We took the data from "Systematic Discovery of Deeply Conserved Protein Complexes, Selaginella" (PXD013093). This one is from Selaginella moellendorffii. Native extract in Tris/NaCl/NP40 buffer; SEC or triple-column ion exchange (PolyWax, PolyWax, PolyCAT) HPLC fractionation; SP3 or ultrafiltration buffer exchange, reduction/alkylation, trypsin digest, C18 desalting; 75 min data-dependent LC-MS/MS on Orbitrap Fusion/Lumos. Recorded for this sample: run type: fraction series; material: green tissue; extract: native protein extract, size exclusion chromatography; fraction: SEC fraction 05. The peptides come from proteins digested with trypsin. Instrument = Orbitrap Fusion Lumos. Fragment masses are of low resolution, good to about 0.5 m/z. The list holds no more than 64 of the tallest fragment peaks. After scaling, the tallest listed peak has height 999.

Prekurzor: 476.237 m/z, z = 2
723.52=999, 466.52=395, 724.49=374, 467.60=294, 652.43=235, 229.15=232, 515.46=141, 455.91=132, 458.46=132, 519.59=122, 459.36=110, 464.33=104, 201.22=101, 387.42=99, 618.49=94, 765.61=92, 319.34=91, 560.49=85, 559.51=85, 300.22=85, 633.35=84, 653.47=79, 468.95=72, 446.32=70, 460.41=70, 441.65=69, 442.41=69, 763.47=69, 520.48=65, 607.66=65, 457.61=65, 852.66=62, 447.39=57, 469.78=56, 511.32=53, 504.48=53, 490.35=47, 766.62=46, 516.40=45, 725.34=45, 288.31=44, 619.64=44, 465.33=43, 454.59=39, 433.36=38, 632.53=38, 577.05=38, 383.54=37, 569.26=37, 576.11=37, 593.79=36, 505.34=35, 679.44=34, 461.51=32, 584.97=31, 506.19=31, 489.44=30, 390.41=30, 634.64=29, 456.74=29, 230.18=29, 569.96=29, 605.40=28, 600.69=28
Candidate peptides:
  VEAWFGSR	0.98
Formula: C44H62N12O12
Intensity explained: 44%
Neutral mass: 950.459 Da
Peak labels:
| m/z | ion |
|---|---|
| 319.34 | y3 |
| 466.52 | y4 |
| 652.43 | y5 |
| 723.52 | y6 |
| 229.15 | b2 |
| 300.22 | b3 |
| 633.35 | b5 |
| 201.22 | a2 |
| 653.47 | y5 M+1 |
| 724.49 | y6 M+1 |